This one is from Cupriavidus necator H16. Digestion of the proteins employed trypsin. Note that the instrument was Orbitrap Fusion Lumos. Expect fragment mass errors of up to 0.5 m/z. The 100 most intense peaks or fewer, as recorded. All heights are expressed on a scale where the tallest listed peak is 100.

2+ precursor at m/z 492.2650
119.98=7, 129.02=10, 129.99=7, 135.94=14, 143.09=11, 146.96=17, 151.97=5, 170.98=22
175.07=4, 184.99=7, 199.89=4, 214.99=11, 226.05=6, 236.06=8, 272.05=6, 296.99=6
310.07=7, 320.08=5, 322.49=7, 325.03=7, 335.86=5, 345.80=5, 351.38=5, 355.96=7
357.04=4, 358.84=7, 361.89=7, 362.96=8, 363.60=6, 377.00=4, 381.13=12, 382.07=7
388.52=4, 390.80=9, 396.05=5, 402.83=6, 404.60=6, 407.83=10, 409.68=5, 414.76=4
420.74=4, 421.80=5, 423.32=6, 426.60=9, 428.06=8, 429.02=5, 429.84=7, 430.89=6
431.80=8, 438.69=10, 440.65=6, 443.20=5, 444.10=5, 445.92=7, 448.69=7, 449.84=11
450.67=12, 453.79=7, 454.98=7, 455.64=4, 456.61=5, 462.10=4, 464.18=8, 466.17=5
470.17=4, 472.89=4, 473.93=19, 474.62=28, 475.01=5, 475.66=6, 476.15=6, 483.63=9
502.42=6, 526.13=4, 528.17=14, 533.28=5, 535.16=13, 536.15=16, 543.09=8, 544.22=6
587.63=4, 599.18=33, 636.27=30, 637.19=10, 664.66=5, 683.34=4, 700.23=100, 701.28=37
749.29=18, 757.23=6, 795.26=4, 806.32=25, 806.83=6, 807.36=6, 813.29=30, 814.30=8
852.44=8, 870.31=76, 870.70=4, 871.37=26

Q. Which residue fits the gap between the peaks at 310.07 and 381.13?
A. Subtraction gives 71.06, which matches the residue mass of alanine (A) (71.04).

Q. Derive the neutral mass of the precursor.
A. Neutral mass: 982.515 Da; formula: (m/z − 1.00728) × 2.

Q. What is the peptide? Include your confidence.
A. LGITAM[Oxidation]AYK
P(correct): 0.99

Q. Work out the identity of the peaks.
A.
129.02: y1-H2O
135.94: imm. Y
143.09: a2
146.96: y1
170.98: b2
310.07: y2
381.13: y3
528.17: y4
599.18: y5
700.23: y6
701.28: y6 13C
795.26: y7-H2O
813.29: y7
814.30: y7 13C
870.31: y8

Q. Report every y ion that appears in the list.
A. y1, y2, y3, y4, y5, y6, y7 and y8.